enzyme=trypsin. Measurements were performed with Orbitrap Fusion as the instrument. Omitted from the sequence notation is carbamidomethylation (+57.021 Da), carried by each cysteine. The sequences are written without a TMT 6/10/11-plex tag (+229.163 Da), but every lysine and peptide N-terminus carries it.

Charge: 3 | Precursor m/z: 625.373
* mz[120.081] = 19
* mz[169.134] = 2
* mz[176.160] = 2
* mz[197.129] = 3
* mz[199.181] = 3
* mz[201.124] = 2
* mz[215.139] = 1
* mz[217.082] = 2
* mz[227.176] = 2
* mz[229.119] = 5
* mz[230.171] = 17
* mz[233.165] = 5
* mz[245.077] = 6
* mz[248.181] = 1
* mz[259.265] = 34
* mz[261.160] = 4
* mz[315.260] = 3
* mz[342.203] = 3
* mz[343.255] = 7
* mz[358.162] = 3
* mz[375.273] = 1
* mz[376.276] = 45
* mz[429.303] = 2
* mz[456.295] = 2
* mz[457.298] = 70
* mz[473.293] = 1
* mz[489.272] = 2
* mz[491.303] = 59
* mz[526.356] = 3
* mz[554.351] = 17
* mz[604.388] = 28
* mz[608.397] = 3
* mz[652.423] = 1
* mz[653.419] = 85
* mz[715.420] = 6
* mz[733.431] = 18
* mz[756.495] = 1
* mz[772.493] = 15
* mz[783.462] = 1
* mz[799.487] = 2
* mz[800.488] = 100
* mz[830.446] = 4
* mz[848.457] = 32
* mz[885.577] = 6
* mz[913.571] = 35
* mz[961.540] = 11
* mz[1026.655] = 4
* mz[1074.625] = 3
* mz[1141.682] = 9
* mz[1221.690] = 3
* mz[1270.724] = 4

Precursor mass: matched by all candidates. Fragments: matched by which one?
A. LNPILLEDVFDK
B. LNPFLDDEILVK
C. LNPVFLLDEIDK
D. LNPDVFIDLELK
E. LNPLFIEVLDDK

Option C. Tally of matched b and y ions: 5 for A, 5 for B, 17 for C, 4 for D and 5 for E.

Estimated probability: 99%
Fragment ions: 376.28 (y1) | 491.30 (y2) | 604.39 (y3) | 733.43 (y4) | 848.46 (y5) | 961.54 (y6) | 1074.63 (y7) | 1221.69 (y8) | 343.26 (b1) | 457.30 (b2) | 554.35 (b3) | 653.42 (b4) | 800.49 (b5) | 913.57 (b6) | 1026.66 (b7) | 1141.68 (b8) | 1270.72 (b9) | 473.29 (y2-18) | 715.42 (y4-18) | 830.45 (y5-18) | 783.46 (b5-17) | 315.26 (a1) | 429.30 (a2) | 526.36 (a3) | 772.49 (a5) | 885.58 (a6) | 169.13 (internal-PV-28) | 197.13 (internal-PV) | 199.18 (internal-LL-28) | 201.12 (internal-LD-28) | 217.08 (internal-DE-28) | 227.18 (internal-LL) | 229.12 (internal-LD) | 233.17 (internal-FL-28) | 245.08 (internal-DE) | 261.16 (internal-FL) | 342.20 (internal-LLD) | 358.16 (internal-LDE) | 489.27 (internal-FLLD) | 120.08 (imm. F) | 230.17 (tag ion)